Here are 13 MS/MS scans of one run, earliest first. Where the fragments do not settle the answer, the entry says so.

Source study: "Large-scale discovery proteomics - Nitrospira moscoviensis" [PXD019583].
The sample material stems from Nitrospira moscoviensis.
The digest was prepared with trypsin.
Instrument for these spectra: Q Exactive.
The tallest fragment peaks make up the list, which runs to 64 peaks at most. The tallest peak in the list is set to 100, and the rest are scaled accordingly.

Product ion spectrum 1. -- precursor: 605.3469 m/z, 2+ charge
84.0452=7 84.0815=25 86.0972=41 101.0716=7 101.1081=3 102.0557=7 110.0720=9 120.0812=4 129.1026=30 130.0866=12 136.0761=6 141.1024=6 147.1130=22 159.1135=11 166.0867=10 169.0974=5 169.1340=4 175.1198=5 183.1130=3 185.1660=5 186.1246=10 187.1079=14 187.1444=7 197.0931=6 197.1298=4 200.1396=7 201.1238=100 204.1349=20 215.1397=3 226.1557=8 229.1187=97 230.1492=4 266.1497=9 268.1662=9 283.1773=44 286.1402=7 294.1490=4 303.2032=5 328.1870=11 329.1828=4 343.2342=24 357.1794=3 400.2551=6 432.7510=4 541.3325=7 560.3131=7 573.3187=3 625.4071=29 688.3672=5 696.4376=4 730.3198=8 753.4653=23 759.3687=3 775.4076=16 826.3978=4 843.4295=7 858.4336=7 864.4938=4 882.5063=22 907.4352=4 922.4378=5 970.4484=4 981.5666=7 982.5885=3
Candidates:
1) DLVEGAPK[Carbamidomethyl]PVK, probability 50%
2) DLVEGAPKPVK[Carbamidomethyl], probability 20%
Marked peaks under the best match:
84.0452	immonium E-H2O
84.0815	immonium K-NH3
86.0972	immonium L/I
101.1081	immonium K
102.0557	immonium E
129.1026	y1-H2O+
130.0866	y1-NH3+
141.1024	AP-CO internal
147.1130	y1+
169.0974	AP internal
169.1340	PV-CO internal
197.1298	PV internal
201.1238	a2+
229.1187	b2+
283.1773	PK[Carbamidomethyl] internal
286.1402	VEG internal
328.1870	b3+
343.2342	y3+
357.1794	VEGA internal
432.7510	y8-H2O++
625.4071	y5+
696.4376	y6+
753.4653	y7+
864.4938	y8-H2O+
882.5063	y8+
981.5666	y9+

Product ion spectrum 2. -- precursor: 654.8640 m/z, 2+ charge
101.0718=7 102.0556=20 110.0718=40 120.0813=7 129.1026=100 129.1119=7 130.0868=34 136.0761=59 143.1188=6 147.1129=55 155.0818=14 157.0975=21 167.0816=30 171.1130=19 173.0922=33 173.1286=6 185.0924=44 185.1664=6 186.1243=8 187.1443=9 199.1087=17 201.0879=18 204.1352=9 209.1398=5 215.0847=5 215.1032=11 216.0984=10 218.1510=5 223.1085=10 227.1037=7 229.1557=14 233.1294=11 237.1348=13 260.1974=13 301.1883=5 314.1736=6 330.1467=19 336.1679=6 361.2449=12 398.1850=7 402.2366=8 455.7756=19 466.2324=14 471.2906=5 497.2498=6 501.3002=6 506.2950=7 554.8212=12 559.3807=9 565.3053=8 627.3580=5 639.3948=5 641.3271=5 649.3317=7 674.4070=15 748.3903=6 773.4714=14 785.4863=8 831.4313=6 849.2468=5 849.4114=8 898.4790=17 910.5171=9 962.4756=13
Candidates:
1) AEPTHVDVVTLK, probability 99%
Modifications: none | Chemical formula: C58H97N15O19 | Share of listed intensity explained: 45% | Backbone bonds with an ion: 10 of 11 | Order not shown by the fragments: A1-E2
Marked peaks:
102.0556	immonium E
110.0718	immonium H
129.1026	y1-H2O+
130.0868	y1-NH3+
147.1129	y1+
173.0922	a2+
201.0879	b2+
260.1974	y2+
314.1736	VDV internal
336.1679	PTH internal
361.2449	y3+
455.7756	y8++
506.2950	y9++
554.8212	y10++
559.3807	y5+
649.3317	PTHVDV internal
674.4070	y6+
773.4714	y7+
849.4114	b8+

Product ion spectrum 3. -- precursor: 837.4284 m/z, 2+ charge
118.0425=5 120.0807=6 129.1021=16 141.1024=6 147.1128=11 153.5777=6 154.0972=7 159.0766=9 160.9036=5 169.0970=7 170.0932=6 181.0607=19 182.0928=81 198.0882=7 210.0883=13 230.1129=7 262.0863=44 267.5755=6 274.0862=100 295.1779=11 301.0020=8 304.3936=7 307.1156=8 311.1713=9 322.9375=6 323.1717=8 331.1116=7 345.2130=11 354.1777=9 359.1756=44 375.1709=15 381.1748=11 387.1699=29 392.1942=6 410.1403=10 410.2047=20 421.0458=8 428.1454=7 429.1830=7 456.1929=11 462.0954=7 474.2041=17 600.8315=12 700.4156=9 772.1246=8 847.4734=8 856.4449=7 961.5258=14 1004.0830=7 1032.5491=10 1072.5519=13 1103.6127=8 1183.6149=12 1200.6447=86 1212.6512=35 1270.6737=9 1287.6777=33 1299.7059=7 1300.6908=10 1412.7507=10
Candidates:
1) [Formyl]-NMLSPAANFQARPTK, probability 85%
Modifications: formylation on the N-terminus | Chemical formula: C72H116N22O22S | Share of listed intensity explained: 50% | Backbone bonds with an ion: 10 of 14 | Order not shown by the fragments: N1-M2, Q10-R12, P13-T14
Marked peaks:
120.0807	immonium F
129.1021	y1-H2O+
141.1024	PA-CO internal
147.1128	y1+
169.0970	PA internal
274.0862	b2+
345.2130	y3+
354.1777	PAAN internal
359.1756	a3+
387.1699	b3+
456.1929	b4-H2O+
474.2041	b4+
600.8315	y11++
700.4156	y6+
847.4734	y7+
961.5258	y8+
1032.5491	y9+
1103.6127	y10+
1183.6149	y11-NH3+
1200.6447	y11+
1270.6737	y12-NH3+
1287.6777	y12+

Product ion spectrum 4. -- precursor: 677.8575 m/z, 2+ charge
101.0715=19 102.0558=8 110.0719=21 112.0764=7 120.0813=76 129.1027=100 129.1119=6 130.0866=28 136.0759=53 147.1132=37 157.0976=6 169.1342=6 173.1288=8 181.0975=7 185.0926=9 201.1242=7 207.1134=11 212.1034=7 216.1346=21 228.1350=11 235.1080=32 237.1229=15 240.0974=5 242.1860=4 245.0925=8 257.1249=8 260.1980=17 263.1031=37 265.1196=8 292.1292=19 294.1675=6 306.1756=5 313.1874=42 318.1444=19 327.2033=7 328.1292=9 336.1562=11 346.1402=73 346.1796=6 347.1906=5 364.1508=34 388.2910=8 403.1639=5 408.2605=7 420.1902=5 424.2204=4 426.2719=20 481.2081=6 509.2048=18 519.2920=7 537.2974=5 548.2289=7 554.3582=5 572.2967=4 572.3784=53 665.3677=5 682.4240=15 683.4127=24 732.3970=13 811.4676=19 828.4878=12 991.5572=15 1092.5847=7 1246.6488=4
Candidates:
1) [Formyl]-SFTYQQPSKLK, probability 90%
Modifications: formylation on the N-terminus | Chemical formula: C62H95N15O19 | Share of listed intensity explained: 78% | Backbone bonds with an ion: 7 of 10 | Order not shown by the fragments: S1-F2, P7-S8
Marked peaks:
101.0715	immonium Q
120.0813	immonium F
129.1027	y1-H2O+
130.0866	y1-NH3+
136.0759	immonium Y
147.1132	y1+
157.0976	PS-CO internal
185.0926	PS internal
216.1346	SK internal
235.1080	a2+
237.1229	TY-CO internal
242.1860	y2-H2O+
245.0925	b2-H2O+
257.1249	QQ internal
260.1980	y2+
263.1031	b2+
265.1196	TY internal
292.1292	YQ internal
313.1874	PSK internal
336.1562	a3+
346.1402	b3-H2O+
364.1508	b3+
388.2910	y3+
420.1902	YQQ internal
426.2719	PSKL internal
509.2048	b4-H2O+
572.3784	y5+
682.4240	y6-H2O+
683.4127	y6-NH3+
811.4676	y7-NH3+
828.4878	y7+
991.5572	y8+

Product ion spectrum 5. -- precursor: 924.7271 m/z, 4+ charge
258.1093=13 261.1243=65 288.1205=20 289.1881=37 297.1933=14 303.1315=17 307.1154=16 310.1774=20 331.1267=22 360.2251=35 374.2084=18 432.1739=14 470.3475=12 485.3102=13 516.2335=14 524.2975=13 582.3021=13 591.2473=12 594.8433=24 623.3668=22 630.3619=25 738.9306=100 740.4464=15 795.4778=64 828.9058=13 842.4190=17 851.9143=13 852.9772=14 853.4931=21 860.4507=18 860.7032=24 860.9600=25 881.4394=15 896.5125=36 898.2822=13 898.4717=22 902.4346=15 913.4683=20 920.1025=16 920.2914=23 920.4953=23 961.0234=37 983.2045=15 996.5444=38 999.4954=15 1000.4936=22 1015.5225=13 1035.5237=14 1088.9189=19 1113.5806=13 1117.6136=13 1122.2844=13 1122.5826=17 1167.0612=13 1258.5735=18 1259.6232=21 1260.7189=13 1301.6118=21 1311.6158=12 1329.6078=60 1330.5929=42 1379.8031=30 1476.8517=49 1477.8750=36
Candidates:
1) SGGETGTSAPREQAPYIAESDLPPGTERVAPVIAAAK as its M+2 isotope, probability 90%
Modifications: none | Chemical formula: C159H257N45O56 | Share of listed intensity explained: 52% | Backbone bonds with an ion: 14 of 36 | Order not shown by the fragments: S1-E4, G6-R11, E12-Q13, P15-I17, P24-I33, A35-K37
Marked peaks:
258.1093	EQ internal
261.1243	PY internal
288.1205	GET internal
289.1881	y3+
303.1315	a4+
331.1267	b4+
360.2251	y4+
374.2084	PYI internal
432.1739	b5+
582.3021	PREQA internal
738.9306	y15++
795.4778	y16++
851.9143	b17++
852.9772	y17++
896.5125	y18++
898.4717	y26+++
961.0234	y19++
996.5444	y20++
1258.5735	b13+
1301.6118	a14+
1311.6158	b14-H2O+
1329.6078	b14+
1379.8031	y14+
1476.8517	y15+

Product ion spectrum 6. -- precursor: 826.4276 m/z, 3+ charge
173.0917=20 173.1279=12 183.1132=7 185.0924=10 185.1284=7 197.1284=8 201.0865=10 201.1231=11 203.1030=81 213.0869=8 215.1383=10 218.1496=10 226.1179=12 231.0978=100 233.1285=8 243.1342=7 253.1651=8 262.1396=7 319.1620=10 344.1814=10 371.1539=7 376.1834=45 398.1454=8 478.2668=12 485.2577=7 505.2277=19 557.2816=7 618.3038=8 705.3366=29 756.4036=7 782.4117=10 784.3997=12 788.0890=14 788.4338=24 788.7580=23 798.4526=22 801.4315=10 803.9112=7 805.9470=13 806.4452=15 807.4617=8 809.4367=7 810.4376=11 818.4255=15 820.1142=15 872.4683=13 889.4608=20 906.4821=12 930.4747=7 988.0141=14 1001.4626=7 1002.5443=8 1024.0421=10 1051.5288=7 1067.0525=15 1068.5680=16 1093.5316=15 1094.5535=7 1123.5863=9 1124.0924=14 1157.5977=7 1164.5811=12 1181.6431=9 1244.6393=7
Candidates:
1) TELSAYSNPRQGGIIALSLEGGDK as its M+1 isotope, probability 99%
Modifications: none | Chemical formula: C106H174N30O38 | Share of listed intensity explained: 55% | Backbone bonds with an ion: 14 of 23 | Order not shown by the fragments: T1-E2, S4-A5, S7-N8, P9-I14, D23-K24
Marked peaks:
173.1279	LS-CO internal
183.1132	LS-H2O internal
185.1284	IA internal
201.1231	LS internal
203.1030	a2+
213.0869	b2-H2O+
215.1383	EL-CO internal
231.0978	b2+
243.1342	EL internal
262.1396	y2+
319.1620	y3+
344.1814	b3+
376.1834	y4+
505.2277	y5+
618.3038	y6+
705.3366	y7+
805.9470	y16++
806.4452	y16++ M+1
818.4255	y8+
889.4608	y9+
906.4821	y18++
988.0141	y19++
1002.5443	y10+
1067.0525	y21++
1123.5863	y22++
1124.0924	y22++ M+1

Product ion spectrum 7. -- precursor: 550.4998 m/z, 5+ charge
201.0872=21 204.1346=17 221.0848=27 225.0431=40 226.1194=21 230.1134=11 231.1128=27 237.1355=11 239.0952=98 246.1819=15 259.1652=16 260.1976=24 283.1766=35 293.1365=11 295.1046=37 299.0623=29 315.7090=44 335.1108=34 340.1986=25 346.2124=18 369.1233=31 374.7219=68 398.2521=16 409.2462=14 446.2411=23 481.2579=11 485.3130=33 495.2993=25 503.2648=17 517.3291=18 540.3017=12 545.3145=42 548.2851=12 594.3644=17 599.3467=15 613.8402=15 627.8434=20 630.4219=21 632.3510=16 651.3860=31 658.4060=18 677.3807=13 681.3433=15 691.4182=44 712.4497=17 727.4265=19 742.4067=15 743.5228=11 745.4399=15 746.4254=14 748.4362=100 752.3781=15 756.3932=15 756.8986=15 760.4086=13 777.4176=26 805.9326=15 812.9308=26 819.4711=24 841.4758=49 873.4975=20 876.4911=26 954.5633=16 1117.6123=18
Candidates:
1) IQRFLSQPFHVAEAFTGAPGK[Carbamidomethyl]YVK, probability 85%
Modifications: carbamidomethylation on K21 | Chemical formula: C129H194N34O33 | Share of listed intensity explained: 40% | Backbone bonds with an ion: 17 of 23 | Order not shown by the fragments: I1-R3, P8-F9, A12-E13, F15-T16, V23-K24
Marked peaks:
226.1194	GAP internal
230.1134	TGA internal
246.1819	y2+
340.1986	PGK[Carbamidomethyl] internal
374.7219	y6++
398.2521	b3+
409.2462	y3+
481.2579	PFHV internal
503.2648	PGK[Carbamidomethyl]Y internal
517.3291	a4+
545.3145	b4+
594.3644	y4+
627.8434	b10++
651.3860	y5+
658.4060	b5+
677.3807	b11++
727.4265	b6-H2O+
745.4399	b6+
748.4362	y6+
777.4176	b13++
812.9308	b14++
819.4711	y7+
873.4975	b7+
876.4911	y8+
1117.6123	b9+

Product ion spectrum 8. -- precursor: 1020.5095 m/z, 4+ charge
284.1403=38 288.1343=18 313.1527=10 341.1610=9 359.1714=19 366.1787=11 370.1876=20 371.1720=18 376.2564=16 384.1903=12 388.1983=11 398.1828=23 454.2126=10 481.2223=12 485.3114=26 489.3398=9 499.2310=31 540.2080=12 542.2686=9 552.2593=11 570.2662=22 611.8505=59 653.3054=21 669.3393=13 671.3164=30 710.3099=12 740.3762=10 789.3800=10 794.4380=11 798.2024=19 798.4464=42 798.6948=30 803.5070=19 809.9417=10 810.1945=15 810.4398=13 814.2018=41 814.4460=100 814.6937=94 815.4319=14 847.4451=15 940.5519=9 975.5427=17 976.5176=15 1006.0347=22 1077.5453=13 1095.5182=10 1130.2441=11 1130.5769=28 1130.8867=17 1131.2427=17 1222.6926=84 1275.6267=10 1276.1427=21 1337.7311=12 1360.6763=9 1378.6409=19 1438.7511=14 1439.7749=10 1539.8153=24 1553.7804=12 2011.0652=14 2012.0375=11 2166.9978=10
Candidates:
1) AGTWTATPWSGAGLAVHTGEDPFNITTDPNAHGKEIKTK as its M+2 isotope, probability 45%
2) AGTWTATPWSGAGIAVHTGEDPFNITTDPNAHGKEIKTK as its M+2 isotope, probability 45%
Marked peaks under the best match:
341.1610	WTA-H2O internal
359.1714	WTA internal
371.1720	PWS internal
376.2564	y3+
398.1828	b4-H2O+
489.3398	y4+
499.2310	b5-H2O+
570.2662	b6-H2O+
611.8505	y11++
671.3164	b7-H2O+
803.5070	y7+
940.5519	y8+
1006.0347	y18++
1130.2441	y32+++
1130.5769	y32+++ M+1
1222.6926	y11+
1275.6267	y23++
1337.7311	y12+
1360.6763	y25++
1438.7511	y13+
1539.8153	y14+
2011.0652	y18+

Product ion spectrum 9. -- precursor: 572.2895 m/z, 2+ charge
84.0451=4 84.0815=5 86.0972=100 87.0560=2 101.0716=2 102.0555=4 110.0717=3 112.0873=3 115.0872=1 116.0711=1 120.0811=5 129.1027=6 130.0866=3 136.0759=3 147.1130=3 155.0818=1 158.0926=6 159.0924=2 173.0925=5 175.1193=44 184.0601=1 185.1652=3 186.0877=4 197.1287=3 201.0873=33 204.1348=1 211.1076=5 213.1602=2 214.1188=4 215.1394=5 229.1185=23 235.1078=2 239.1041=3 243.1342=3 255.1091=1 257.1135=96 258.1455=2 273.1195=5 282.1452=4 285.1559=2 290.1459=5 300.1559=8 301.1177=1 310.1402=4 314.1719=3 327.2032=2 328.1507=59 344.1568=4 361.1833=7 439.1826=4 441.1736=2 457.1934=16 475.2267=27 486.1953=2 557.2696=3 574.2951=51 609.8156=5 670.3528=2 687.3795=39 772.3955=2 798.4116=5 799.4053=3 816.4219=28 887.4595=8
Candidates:
1) [Formyl]-DLAEIVNADR, probability 85%
Modifications: formylation on the N-terminus | Chemical formula: C47H78N14O19 | Share of listed intensity explained: 90% | Backbone bonds with an ion: 8 of 9 | Order not shown by the fragments: D1-L2
Marked peaks:
84.0451	immonium E-H2O
86.0972	immonium L/I
87.0560	immonium N
102.0555	immonium E
112.0873	immonium R-NH3
158.0926	y1-NH3+
173.0925	AE-CO internal
175.1193	y1+
185.1652	IV-CO internal
186.0877	NA internal
201.0873	AE internal
213.1602	IV internal
214.1188	VN internal
215.1394	EI-CO internal
229.1185	a2+
239.1041	b2-H2O+
243.1342	EI internal
257.1135	b2+
273.1195	y2-NH3+
285.1559	VNA internal
290.1459	y2+
300.1559	a3+
310.1402	b3-H2O+
314.1719	LAE internal
327.2032	IVN internal
328.1507	b3+
344.1568	y3-NH3+
361.1833	y3+
439.1826	b4-H2O+
457.1934	b4+
475.2267	y4+
557.2696	y5-NH3+
574.2951	y5+
670.3528	y6-NH3+
687.3795	y6+
798.4116	y7-H2O+
816.4219	y7+
887.4595	y8+

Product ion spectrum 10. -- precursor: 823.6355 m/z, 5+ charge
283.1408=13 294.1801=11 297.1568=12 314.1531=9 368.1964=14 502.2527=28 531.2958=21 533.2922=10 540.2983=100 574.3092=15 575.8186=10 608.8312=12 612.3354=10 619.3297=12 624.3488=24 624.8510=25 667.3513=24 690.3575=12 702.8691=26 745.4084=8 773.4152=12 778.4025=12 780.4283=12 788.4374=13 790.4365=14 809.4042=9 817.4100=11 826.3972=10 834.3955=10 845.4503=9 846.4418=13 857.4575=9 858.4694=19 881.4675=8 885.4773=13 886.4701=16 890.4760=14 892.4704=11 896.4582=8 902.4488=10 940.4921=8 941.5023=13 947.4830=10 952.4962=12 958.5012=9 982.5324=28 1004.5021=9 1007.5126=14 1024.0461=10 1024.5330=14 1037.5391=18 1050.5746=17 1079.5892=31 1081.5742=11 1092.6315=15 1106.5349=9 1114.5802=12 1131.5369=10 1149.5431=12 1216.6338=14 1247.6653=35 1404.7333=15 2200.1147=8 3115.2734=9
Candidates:
1) LSMFLWENGAPTLPPVERVPDFPAQAPAPPGETVKSHK as its M+3 isotope, probability 60%
Marked peaks:
294.1801	PPV internal
297.1568	PAQ internal
314.1531	b3-H2O+
368.1964	PAQA internal
531.2958	y10-H2O++
540.2983	y10++
574.3092	b5-H2O+
575.8186	y11++
612.3354	PGETVK internal
624.3488	y12++
624.8510	y12++ M+1
778.4025	b6+
881.4675	y17++
885.4773	y8+
982.5324	y9+
1079.5892	y10+
1131.5369	b10-H2O+
1149.5431	b10+
1247.6653	y12+

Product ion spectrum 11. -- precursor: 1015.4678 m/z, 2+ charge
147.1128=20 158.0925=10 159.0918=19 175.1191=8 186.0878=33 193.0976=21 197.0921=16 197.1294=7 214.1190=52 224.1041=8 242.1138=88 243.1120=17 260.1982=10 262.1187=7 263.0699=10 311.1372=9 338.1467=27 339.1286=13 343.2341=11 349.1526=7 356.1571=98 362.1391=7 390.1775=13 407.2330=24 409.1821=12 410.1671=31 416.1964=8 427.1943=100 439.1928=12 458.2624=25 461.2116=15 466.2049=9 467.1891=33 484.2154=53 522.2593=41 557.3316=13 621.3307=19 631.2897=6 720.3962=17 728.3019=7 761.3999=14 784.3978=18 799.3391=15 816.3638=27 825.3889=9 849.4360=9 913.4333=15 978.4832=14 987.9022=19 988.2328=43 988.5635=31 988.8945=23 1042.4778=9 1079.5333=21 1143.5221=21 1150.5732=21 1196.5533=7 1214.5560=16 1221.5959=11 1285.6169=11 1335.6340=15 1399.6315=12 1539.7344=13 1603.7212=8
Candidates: unknown

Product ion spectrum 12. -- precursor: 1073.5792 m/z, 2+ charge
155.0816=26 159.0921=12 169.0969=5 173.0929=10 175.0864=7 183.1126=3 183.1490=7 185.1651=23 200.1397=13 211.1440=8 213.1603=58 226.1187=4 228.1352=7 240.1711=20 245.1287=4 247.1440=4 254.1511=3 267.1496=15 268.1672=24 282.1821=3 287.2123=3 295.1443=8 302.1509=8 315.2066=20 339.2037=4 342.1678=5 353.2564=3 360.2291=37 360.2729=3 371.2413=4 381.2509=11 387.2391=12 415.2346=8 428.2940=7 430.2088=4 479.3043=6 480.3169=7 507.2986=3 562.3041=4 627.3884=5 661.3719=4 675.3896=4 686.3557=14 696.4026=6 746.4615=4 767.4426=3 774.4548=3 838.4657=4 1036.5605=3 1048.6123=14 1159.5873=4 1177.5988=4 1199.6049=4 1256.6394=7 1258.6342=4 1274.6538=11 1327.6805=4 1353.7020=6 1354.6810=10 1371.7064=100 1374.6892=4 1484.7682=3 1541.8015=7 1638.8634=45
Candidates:
1) LVFFPGIPPQLRGQTGTYGP as its M+1 isotope, probability 90%
Modifications: none | Chemical formula: C102H153N25O26 | Share of listed intensity explained: 69% | Backbone bonds with an ion: 9 of 19 | Order not shown by the fragments: L1-V2, Q10-Y18, G19-P20
Marked peaks:
155.0816	y2-H2O+
173.0929	y2+
183.1490	IP-CO internal
185.1651	a2+
211.1440	IP internal
213.1603	b2+
226.1187	PQ internal
245.1287	FP internal
247.1440	VF internal
267.1496	FF-CO internal
268.1672	PGI internal
295.1443	FF internal
302.1509	FPG internal
339.2037	PQL internal
360.2291	b3+
415.2346	FPGI internal
479.3043	a4+
507.2986	b4+
661.3719	b6+
686.3557	y13++
746.4615	a7+
774.4548	b7+
1159.5873	y11-H2O+
1177.5988	y11+
1256.6394	y12-H2O+
1274.6538	y12+
1353.7020	y13-H2O+
1354.6810	y13-NH3+
1371.7064	y13+
1541.8015	y15+
1638.8634	y16+

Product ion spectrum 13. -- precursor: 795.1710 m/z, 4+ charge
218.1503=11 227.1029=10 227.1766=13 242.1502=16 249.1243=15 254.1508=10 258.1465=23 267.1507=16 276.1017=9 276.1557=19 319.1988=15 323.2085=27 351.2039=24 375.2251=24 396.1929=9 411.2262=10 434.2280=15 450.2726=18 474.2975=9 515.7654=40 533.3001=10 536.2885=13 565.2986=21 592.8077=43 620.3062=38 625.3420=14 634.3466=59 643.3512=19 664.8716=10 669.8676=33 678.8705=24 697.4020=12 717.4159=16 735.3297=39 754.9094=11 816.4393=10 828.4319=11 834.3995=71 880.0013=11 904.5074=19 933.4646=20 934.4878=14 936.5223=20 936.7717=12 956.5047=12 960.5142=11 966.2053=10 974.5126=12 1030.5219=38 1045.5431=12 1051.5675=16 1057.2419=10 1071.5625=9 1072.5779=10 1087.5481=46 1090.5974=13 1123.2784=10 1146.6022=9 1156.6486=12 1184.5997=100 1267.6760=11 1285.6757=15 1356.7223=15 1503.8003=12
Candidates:
1) AGIPLTQTRVGSMLTAFFTPGPVVDWDTAK as its M+1 isotope, probability 90%
Modifications: none | Chemical formula: C145H226N36O42S | Share of listed intensity explained: 50% | Backbone bonds with an ion: 11 of 29 | Order not shown by the fragments: A1-I3, P4-T19, A29-K30
Marked peaks:
218.1503	y2+
242.1502	b3+
249.1243	FT internal
254.1508	GPV internal
276.1017	GSM internal
319.1988	y3+
351.2039	PGPV internal
396.1929	FFT internal
411.2262	PVVD internal
434.2280	y4+
450.2726	PGPVV internal
515.7654	y9++
565.2986	PGPVVD internal
592.8077	y11++
620.3062	y5+
697.4020	PLTQTR internal
735.3297	y6+
754.9094	b15-H2O++
834.3995	y7+
933.4646	y8+
1030.5219	y9+
1087.5481	y10+
1184.5997	y11+